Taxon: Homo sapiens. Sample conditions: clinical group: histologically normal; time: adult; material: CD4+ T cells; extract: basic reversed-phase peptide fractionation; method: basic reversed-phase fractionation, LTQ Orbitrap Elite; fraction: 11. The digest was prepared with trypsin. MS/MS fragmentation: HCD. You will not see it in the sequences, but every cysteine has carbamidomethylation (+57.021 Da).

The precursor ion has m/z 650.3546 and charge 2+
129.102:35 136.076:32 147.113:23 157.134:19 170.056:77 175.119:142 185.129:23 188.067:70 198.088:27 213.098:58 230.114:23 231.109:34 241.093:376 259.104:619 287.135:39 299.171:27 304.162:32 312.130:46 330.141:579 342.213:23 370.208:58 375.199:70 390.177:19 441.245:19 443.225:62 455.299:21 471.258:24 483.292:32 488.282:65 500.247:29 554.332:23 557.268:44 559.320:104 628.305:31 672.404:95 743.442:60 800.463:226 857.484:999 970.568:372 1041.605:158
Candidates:
#1 [Carbamyl]-GSAALGGALALAER: 99%
Share of listed intensity explained: 92%
Cleavages seen: 12 of 13
Taxon: Homo sapiens
Observed mass: 1298.695 Da
Peak labels:
129.102 35 unknown
136.076 32 unknown
147.113 23 unknown
157.134 19 int AL-CO
170.056 77 b2-H2O
175.119 142 y1
185.129 23 int AL
188.067 70 b2
198.088 27 unknown
213.098 58 unknown
230.114 23 int SAA
231.109 34 a3
241.093 376 b3-H2O
259.104 619 b3
287.135 39 y2-NH3
299.171 27 int ALGG
304.162 32 y2
312.130 46 b4-H2O
330.141 579 b4
342.213 23 unknown
370.208 58 unknown
375.199 70 y3
390.177 19 unknown
441.245 19 unknown
443.225 62 b5
455.299 21 unknown
471.258 24 y4-NH3
483.292 32 unknown
488.282 65 y4
500.247 29 b6
554.332 23 unknown
557.268 44 b7
559.320 104 y5
628.305 31 b8
672.404 95 y6
743.442 60 y7
800.463 226 y8
857.484 999 y9
970.568 372 y10
1041.605 158 y11